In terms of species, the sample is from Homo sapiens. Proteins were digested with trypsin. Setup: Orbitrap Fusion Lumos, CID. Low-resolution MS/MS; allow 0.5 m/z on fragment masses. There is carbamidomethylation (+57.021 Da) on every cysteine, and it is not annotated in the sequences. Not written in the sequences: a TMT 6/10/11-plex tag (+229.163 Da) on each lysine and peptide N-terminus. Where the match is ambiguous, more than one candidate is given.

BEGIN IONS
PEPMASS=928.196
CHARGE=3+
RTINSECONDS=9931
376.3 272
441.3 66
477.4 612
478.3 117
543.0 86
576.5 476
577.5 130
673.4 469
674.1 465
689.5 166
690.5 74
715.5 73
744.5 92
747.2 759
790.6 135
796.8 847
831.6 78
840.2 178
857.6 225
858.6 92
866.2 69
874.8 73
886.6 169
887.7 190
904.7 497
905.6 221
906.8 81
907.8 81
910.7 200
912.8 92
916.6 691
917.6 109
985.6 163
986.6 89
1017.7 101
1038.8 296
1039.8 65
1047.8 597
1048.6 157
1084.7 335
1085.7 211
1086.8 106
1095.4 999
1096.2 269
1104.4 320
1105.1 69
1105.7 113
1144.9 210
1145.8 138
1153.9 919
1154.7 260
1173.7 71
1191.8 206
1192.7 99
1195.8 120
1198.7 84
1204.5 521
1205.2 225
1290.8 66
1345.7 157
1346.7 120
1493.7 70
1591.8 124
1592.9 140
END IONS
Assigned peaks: 376.3 = y1+; 477.4 = y2+; 478.3 = y2+ iso1; 543.0 = b9++; 576.5 = y3+; 577.5 = y3+ iso1; 673.4 = b11++; 689.5 = y4+; 690.5 = y4+ iso1; 744.5 = b5+; 747.2 = b12++; 790.6 = y5+; 796.8 = b13++; 840.2 = b14++; 857.6 = b6+; 858.6 = b6+ iso1; 874.8 = b15-H2O++; 886.6 = y6-H2O+ or a7+; 887.7 = y6-NH3+; 904.7 = y6+; 905.6 = y6+ iso1; 985.6 = b8+; 986.6 = b8+ iso1; 1017.7 = y7+; 1038.8 = b18-H2O++; 1047.8 = b18++; 1084.7 = b9+; 1085.7 = b9+ iso1; 1095.4 = b19-H2O++; 1104.4 = b19++; 1144.9 = b20-H2O++; 1153.9 = b20++; 1173.7 = y9-H2O+; 1191.8 = y9+; 1192.7 = y9+ iso1; 1198.7 = b10+; 1204.5 = b21++; 1290.8 = y10+; 1345.7 = b11+; 1346.7 = b11+ iso1; 1591.8 = b13+; 1592.9 = b13+ iso1
Candidates, best first:
- NGETLLGAVNFFVSSINTLVTK (confidence 0.99)
Elemental formula: C121[13C]8H210N28[15N]2O37 | Calculated mass: 2781.5682 Da | Bond coverage: 16 of 21 | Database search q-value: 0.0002 | Organism: Homo sapiens | Order taken from the database: N1-L5, G7-A8